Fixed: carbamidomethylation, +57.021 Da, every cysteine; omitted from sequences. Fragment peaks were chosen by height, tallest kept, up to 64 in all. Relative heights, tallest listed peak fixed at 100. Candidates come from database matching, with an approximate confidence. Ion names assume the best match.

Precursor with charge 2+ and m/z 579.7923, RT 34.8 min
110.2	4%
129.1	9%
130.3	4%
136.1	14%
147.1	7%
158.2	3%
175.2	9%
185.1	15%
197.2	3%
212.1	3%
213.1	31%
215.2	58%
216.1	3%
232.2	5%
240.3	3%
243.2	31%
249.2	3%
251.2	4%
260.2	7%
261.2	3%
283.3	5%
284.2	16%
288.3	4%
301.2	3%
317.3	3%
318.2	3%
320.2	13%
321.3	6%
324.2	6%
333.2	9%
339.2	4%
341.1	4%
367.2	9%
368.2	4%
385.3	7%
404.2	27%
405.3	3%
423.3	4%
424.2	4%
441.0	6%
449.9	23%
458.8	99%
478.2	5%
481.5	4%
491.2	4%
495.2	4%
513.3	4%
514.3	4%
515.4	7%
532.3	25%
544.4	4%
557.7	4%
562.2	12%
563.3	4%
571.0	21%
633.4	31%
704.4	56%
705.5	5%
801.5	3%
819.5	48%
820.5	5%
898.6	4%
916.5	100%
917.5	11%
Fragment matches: y1+ (175.2) | y2+ (232.2) | y3+ (333.2) | y4+ (404.2) | y5+ (532.3) | y6+ (633.4) | y6++ (317.3) | y7+ (704.4) | y8+ (819.5) | y9+ (916.5) | y9++ (458.8) | b2+ (243.2) | y1-NH3+ (158.2) | y5-NH3+ (515.4) | y8-H2O+ (801.5) | y9-H2O++ (449.9) | a2+ (215.2) | precursor-H2O++ (571.0) | y4+ isotope (405.3) | y7+ isotope (705.5) | y8+ isotope (820.5) | y9+ isotope (917.5)
Candidates, best first:
#1 IEPDATQATGR	very strong
Modifications: none
Error: +2.1 ppm
Explained intensity: 69%
Cleavages seen: 9 of 10
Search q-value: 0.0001
Measured neutral mass: 1157.570 Da

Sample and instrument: This one is from Salmonella phage SPN3US. Enzyme used for proteolysis: trypsin. Acquisition was done on Orbitrap Fusion Lumos. MS2 resolution: low (0.5 m/z tolerance).